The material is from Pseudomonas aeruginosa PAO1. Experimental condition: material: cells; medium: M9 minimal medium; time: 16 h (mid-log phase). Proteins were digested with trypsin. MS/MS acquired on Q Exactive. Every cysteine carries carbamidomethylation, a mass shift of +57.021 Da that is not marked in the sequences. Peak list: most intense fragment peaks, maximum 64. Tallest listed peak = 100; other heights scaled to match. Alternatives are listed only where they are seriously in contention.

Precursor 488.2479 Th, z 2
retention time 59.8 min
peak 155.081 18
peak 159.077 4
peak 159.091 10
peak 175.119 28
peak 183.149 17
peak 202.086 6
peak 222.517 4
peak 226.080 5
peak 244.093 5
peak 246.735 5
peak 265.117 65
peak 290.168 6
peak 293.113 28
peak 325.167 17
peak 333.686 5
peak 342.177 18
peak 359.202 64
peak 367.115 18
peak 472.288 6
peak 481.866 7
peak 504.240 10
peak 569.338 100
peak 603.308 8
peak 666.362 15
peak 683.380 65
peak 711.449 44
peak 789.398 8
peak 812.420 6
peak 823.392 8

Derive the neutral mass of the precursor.
Neutral mass: 974.481 Da; formula: (m/z − 1.00728) × 2.

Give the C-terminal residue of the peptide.
Arginine, R.

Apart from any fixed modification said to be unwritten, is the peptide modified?
No, there is none to report.

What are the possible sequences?
YENPIPSR
Confidence: 0.99

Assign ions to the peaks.
ion	m/z
y_1	175.119
y_3	359.202
y_4	472.288
y_5	569.338
y_6	683.380
y_7	812.420
b_2	293.113
y_3-17	342.177
y_6-17	666.362
y_6-17^2	333.686
a_2	265.117
internal EN-18	226.080
internal EN	244.093

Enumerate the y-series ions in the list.
y1, y3, y4, y5, y6 and y7.

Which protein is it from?
Ribonuclease R (rnr, Q9HUM7), residues 18 to 25.

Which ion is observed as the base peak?
The identity of the m/z 569.338 peak is y_5: the last 5 residues (PIPSR), charge 1+.